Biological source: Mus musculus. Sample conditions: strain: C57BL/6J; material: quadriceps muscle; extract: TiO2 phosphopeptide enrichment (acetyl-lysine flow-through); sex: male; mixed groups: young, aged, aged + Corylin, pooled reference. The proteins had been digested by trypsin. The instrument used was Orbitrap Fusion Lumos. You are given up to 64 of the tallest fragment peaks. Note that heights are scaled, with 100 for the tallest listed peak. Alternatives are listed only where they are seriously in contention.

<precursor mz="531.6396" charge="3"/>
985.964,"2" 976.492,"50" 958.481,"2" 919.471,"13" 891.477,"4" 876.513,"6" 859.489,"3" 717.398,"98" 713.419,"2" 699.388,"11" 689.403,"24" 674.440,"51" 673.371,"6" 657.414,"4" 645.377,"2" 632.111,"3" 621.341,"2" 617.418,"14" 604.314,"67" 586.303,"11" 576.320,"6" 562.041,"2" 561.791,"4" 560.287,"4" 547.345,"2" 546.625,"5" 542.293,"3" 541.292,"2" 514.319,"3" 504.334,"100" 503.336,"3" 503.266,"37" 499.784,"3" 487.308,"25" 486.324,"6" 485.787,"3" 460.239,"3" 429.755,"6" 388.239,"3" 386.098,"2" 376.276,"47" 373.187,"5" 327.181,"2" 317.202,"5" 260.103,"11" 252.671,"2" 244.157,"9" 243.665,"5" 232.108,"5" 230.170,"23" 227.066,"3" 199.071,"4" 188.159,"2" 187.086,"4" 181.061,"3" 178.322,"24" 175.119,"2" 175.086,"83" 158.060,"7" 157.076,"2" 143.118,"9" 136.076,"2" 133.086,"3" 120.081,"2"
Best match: [+229.1629]-SADTLW[+15.9949]GIQK[+229.1629]
Certainty: strong
Not ruled out: -
Chemical formula: C66[13C]8H119N15[15N]2O21; Monoisotopic mass: 1591.8976 Da; Mass error: -0.4 ppm; Matched intensity: 75%; Backbone bonds with an ion: 9 of 9; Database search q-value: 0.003; Protein match: L-lactate dehydrogenase A chain (Ldha, P06151); Taxon: Mus musculus; Neutral mass: 1591.897 Da; Residues whose order the peaks leave open: none
Explained peaks: 230.17 (intact tag) | 232.11 (internal-W[+15.9949]G-CO) | 244.16 (y2-NH3++) | 252.67 (y2++) | 260.10 (internal-W[+15.9949]G) | 317.20 (b1) | 373.19 (internal-LW[+15.9949]G) | 376.28 (y1) | 388.24 (b2) | 486.32 (y2-H2O) | 487.31 (y2-NH3) | 503.27 (b3) | 504.33 (y2) | 576.32 (a4) | 586.30 (b4-H2O) | 604.31 (b4) | 617.42 (y3) | 657.41 (y4-NH3) | 674.44 (y4) | 689.40 (a5) | 699.39 (b5-H2O) | 717.40 (b5) | 859.49 (y5-NH3) | 876.51 (y5) | 891.48 (a6) | 919.47 (b6) | 958.48 (b7-H2O) | 976.49 (b7)